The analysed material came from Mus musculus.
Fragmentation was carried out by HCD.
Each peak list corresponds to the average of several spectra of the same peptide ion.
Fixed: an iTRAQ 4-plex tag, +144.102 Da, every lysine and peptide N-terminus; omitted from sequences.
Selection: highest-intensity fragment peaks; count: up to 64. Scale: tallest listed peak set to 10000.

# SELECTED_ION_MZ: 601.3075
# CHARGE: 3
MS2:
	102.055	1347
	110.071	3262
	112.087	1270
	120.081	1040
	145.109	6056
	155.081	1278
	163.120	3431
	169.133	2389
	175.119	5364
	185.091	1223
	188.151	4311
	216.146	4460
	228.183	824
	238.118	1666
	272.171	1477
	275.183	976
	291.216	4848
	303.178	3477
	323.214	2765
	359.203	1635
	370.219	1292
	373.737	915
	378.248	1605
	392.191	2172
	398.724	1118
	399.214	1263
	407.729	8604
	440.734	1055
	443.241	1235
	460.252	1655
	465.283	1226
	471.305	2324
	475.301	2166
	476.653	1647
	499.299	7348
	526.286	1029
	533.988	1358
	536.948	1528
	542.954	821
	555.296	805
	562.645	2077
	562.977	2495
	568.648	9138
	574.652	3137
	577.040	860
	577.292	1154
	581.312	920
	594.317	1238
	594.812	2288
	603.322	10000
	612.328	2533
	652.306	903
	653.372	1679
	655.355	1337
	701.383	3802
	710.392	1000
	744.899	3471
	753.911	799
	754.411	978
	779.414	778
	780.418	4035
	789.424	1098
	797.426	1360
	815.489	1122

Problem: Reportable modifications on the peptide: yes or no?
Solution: Yes, the following: phosphorylation on T9.

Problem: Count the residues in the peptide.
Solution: 16 residues long.

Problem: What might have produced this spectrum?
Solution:
* ASPVPGPGT(ph)PTRTPSR - fairly high

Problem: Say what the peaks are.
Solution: 175.119 = y1, 359.203 = y3, 460.252 = y4, 407.729 = y7(2+), 652.306 = y12(2+), 216.146 = b1, 303.178 = b2, 499.299 = b4, 653.372 = b6, 797.426 = y7-NH3, 398.724 = y7-H2O(2+), 399.214 = y7-NH3(2+), 526.286 = y10-H3PO4(2+), 603.322 = y12-H3PO4(2+), 701.383 = y14-H3PO4(2+), 744.899 = y15-H3PO4(2+), 188.151 = a1, 275.183 = a2, 471.305 = a4, 568.648 = p-H3PO4(3+), 155.081 = internal-PG, 185.091 = internal-SP, 112.087 = R-NH3 immonium, 145.109 = tag ion

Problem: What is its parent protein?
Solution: TBC1 domain family member 10B (Tbc1d10b, Q8BHL3), residues 128 to 143.

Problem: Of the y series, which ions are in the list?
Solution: y1, y3, y4, y7 and y12.

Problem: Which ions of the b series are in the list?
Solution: b1, b2, b4 and b6.

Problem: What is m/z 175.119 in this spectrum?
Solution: m/z 175.119 = y1; the last residue (R), charge 1+.